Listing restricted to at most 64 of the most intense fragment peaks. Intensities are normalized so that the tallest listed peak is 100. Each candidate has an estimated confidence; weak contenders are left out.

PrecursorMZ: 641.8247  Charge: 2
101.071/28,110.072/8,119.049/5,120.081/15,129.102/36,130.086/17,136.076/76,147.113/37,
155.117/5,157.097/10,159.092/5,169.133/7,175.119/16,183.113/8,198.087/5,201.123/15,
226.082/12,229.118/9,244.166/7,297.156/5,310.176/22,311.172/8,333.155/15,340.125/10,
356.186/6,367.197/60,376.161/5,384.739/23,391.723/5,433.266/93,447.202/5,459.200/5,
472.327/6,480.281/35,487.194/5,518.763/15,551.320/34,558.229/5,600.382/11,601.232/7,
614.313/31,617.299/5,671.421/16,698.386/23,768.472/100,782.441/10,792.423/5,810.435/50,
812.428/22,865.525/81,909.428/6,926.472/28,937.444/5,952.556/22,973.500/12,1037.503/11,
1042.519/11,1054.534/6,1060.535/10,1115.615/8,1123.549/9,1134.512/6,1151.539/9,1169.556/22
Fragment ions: 147.113 (y1), 310.176 (y2), 367.197 (y3), 480.281 (y4), 551.320 (y5), 698.386 (y6), 812.428 (y7), 926.472 (y8), 1054.534 (y9), 1169.556 (y10), 229.118 (b2), 129.102 (y1-H2O), 130.086 (y1-NH3), 1037.503 (y9-NH3), 1151.539 (y10-H2O), 201.123 (a2), 333.155 (NFA internal), 376.161 (NNF internal), 101.071 (Q immonium), 120.081 (F immonium), 136.076 (Y immonium)
Proposed peptides:
#1 LS(+27.99)QNNFALGYK [0.80]
#2 (+27.99)-LSQNNFALGYK [0.10]
From protein: Non-selective voltage-gated ion channel VDAC3 (Vdac3, Q60931)
Species: Mus musculus
Measured neutral mass: 1281.635 Da

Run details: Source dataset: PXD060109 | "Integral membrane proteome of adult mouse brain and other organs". The sample under study is from Mus musculus. Recorded for this sample: genotype: wild type; material: heart; extract: integral membrane fraction (carbonate-extracted); time: adult. The peptides result from digestion with trypsin.